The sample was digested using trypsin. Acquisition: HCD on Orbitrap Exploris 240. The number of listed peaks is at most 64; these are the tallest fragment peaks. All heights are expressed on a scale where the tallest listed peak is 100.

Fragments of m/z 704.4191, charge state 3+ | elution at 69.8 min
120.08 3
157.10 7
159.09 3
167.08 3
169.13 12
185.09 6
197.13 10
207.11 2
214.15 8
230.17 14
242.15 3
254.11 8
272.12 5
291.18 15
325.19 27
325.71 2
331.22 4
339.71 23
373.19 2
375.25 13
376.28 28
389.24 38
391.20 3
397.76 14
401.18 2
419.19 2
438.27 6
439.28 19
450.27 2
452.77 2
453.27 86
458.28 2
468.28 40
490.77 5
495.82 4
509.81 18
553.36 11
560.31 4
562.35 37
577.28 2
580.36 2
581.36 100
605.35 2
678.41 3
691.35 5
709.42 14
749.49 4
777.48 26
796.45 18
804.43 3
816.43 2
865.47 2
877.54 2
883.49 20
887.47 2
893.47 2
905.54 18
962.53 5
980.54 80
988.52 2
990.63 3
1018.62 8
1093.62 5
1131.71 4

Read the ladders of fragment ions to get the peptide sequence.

The precursor ion at m/z 704.4191 carries charge 3+, so its neutral mass is 2110.235 Da.

Take water plus a proton (19.018) as the start and read the y series from the C-terminus:
y1 376.28: +357.26 = K(+229.16)
y2 562.35: +186.07 = W
y3 709.42: +147.07 = F
y4 796.45: +87.03 = S
y5 883.49: +87.04 = S
y6 980.54: +97.05 = P
y7 1093.62: +113.08 = L/I
How far from the last y ion to MH+? 1017.62 = a gap, left open

b ions in order from the N-terminus, measured from a proton (1.007):
b1 331.22: +330.21 = T with the terminal +229.16
b2 468.28: +137.06 = H
b3 581.36: +113.08 = L/I
b4 678.41: +97.05 = P
b5 777.48: +99.07 = V
b6 905.54: +128.06 = Q
b7 1018.62: +113.08 = L/I
b8 1131.71: +113.09 = L/I

Match = [+229.1629]-THLPVQLLPSSFWK[+229.1629], mass (calc.) = 2110.234 Da. Caveat: nothing in these steps tells L from I.

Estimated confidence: very strong, 99%
Assignments: 376.28: y1; 562.35: y2; 709.42: y3; 796.45: y4; 883.49: y5; 980.54: y6; 490.77: y6(2+); 1093.62: y7; 331.22: b1; 468.28: b2; 581.36: b3; 291.18: b3(2+); 678.41: b4; 339.71: b4(2+); 777.48: b5; 389.24: b5(2+); 905.54: b6; 453.27: b6(2+); 1018.62: b7; 509.81: b7(2+); 1131.71: b8; 865.47: y5-18; 962.53: y6-18; 450.27: b2-18; 553.36: a3; 749.49: a5; 877.54: a6; 990.63: a7; 157.10: internal-PS-28; 167.08: internal-PS-18; 169.13: internal-PV-28; 185.09: internal-PS; 197.13: internal-PV; 214.15: internal-QL-28; 242.15: internal-QL; 254.11: internal-PSS-18; 272.12: internal-PSS; 325.19: internal-PVQ; 419.19: internal-PSSF; 438.27: internal-LPVQ; 120.08: imm. F; 159.09: imm. W; 230.17: intact tag